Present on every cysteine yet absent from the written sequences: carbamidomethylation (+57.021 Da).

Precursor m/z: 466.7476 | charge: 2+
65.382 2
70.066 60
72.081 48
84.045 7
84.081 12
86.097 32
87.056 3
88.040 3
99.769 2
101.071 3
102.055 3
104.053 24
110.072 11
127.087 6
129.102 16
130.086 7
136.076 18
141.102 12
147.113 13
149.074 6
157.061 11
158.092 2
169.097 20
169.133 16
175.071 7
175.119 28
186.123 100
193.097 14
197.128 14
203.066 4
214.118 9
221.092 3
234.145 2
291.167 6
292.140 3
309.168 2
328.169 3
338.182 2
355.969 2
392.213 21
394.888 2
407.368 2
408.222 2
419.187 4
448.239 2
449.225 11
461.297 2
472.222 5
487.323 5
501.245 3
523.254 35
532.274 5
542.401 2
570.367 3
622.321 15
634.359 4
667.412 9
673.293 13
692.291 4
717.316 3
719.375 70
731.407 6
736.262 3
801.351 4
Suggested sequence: NVPVMTGSK (99%)
Modifications: none
Molecular formula: C39H69N11O13S
Theoretical neutral mass: 931.4797 Da
Precursor mass error: +1.0 ppm
Backbone bonds with an ion: 7 of 8
Source protein: Prohibitin (A0A5K4FC32)
Position in protein: 75-83
Organism: Schistosoma mansoni
Measured neutral mass: 931.481 Da
Order not shown by the fragments: N1-V2
Ions assigned:
ion	m/z
Imm-P	70.066
Imm-V	72.081
Imm-K-17	84.081
a1	87.056
Imm-M	104.053
y1-18	129.102
y1-17	130.086
y1	147.113
internal-VP-28	169.133
a2	186.123
internal-VP	197.128
b2	214.118
y2	234.145
y3	291.167
internal-PVM	328.169
y4	392.213
y5	523.254
y6	622.321
y7	719.375

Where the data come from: Sample organism: Schistosoma mansoni. Proteolysis: trypsin.